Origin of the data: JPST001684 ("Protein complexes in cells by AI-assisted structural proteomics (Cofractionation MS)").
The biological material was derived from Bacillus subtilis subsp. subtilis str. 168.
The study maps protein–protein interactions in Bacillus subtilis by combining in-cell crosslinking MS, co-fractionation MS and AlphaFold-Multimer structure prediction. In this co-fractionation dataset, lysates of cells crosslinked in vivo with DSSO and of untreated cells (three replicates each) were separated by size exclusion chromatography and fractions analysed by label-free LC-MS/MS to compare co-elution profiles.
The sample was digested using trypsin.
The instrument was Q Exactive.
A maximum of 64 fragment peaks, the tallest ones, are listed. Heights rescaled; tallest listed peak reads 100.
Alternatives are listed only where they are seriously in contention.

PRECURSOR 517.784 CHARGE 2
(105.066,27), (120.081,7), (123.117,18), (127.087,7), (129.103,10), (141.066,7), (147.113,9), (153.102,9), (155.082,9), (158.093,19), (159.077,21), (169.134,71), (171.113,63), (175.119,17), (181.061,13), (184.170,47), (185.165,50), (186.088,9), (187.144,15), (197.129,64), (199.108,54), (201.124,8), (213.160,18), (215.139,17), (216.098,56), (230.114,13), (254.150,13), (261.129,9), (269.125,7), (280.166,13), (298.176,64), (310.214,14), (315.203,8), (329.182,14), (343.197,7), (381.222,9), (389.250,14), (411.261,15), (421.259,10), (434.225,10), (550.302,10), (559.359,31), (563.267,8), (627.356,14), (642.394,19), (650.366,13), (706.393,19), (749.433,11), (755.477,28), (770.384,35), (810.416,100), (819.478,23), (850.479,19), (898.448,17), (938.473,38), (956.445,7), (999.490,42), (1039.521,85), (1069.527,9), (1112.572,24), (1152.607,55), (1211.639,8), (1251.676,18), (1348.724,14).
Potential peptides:
1. SQLM(+15.99)GIITR | 90%
Modifications: oxidation on M4 | Molecular formula: C43H79N13O14S | Bonds covered: 5 of 8 | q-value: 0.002 | Protein match: Uncharacterized protein YkuJ (ykuJ, O34588) | Residues: 2-10 | Protein's organism: Bacillus subtilis | Precursor neutral mass: 1033.553 Da | Order not shown by the fragments: S1-Q2, G5-I6, I7-T8
Peak annotations:
(105.066,27) [n/a], (120.081,7) [n/a], (123.117,18) [n/a], (127.087,7) [n/a], (129.103,10) [n/a], (141.066,7) [n/a], (147.113,9) [n/a], (153.102,9) [n/a], (155.082,9) [n/a], (158.093,19) [y1-NH3], (159.077,21) [n/a], (169.134,71) [n/a], (171.113,63) [n/a], (175.119,17) [y1], (181.061,13) [n/a], (184.170,47) [n/a], (185.165,50) [n/a], (186.088,9) [n/a], (187.144,15) [n/a], (197.129,64) [n/a], (199.108,54) [n/a], (201.124,8) [n/a], (213.160,18) [n/a], (215.139,17) [n/a], (216.098,56) [b2], (230.114,13) [n/a], (254.150,13) [n/a], (261.129,9) [n/a], (269.125,7) [n/a], (280.166,13) [n/a], (298.176,64) [n/a], (310.214,14) [n/a], (315.203,8) [n/a], (329.182,14) [b3], (343.197,7) [n/a], (381.222,9) [n/a], (389.250,14) [y3], (411.261,15) [n/a], (421.259,10) [n/a], (434.225,10) [n/a], (550.302,10) [n/a], (559.359,31) [y5], (563.267,8) [n/a], (627.356,14) [n/a], (642.394,19) [y6-CH4SO], (650.366,13) [n/a], (706.393,19) [y6], (749.433,11) [n/a], (755.477,28) [y7-CH4SO], (770.384,35) [n/a], (810.416,100) [n/a], (819.478,23) [y7], (850.479,19) [n/a], (898.448,17) [n/a], (938.473,38) [n/a], (956.445,7) [n/a], (999.490,42) [n/a], (1039.521,85) [n/a], (1069.527,9) [n/a], (1112.572,24) [n/a], (1152.607,55) [n/a], (1211.639,8) [n/a], (1251.676,18) [n/a], (1348.724,14) [n/a].